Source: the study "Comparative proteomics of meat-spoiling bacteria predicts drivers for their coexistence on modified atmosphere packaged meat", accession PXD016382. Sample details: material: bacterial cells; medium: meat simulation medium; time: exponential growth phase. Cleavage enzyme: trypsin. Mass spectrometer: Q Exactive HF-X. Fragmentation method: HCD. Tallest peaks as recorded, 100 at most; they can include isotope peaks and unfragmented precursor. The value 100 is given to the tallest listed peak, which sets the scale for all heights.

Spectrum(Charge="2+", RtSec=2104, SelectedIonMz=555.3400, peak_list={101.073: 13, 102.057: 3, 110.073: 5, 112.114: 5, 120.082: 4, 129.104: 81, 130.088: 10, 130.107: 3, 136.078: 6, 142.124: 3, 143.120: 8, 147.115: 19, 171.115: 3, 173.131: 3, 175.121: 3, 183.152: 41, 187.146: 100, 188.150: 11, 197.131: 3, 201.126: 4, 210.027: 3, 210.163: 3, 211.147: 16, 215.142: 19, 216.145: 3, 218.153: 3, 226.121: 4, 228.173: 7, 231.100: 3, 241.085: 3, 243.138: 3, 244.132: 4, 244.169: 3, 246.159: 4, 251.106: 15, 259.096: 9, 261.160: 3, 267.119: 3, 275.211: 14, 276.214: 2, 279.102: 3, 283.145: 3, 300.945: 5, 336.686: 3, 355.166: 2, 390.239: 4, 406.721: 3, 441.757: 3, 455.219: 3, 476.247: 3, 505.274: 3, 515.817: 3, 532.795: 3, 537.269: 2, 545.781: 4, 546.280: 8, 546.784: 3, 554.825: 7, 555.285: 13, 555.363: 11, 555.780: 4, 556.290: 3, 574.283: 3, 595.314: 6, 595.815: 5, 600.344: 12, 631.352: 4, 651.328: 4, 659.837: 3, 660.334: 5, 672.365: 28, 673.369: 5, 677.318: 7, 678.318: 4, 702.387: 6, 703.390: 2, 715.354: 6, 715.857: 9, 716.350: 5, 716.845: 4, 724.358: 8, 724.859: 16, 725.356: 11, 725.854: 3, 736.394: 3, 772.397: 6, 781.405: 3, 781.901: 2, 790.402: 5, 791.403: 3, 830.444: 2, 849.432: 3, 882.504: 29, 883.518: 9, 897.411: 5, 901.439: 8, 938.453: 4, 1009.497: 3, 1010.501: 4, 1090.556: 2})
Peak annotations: 102.057 = Imm-E | 129.104 = y_1-18 | 130.088 = y_1-17 | 130.107 = y_1-18+i | 147.115 = y_1 | 201.126 = y_2-17 | 210.163 = b_2-18 | 211.147 = b_2-17 | 218.153 = y_2 | 228.173 = b_2 | 336.686 = y_6^2 | 441.757 = y_8^2 | 672.365 = y_6 | 673.369 = y_6+i | 882.504 = y_8
Proposed peptides: {"KVPIPVEEAK": "99%"}
Calculated mass: 1108.6492 Da | Precursor error: +14.6 ppm | Bonds covered: 4 of 9 | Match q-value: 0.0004 | Order taken from the database: K1-V2, P3-I4, P5-E8
Probable co-eluting peptide: TLEEVGDKLGDDDKK [z=3] - 215.142 = b_2 | 275.211 = y_2 | 390.239 = y_3 | 677.318 = y_6 | 790.402 = y_7 | 1090.556 = y_10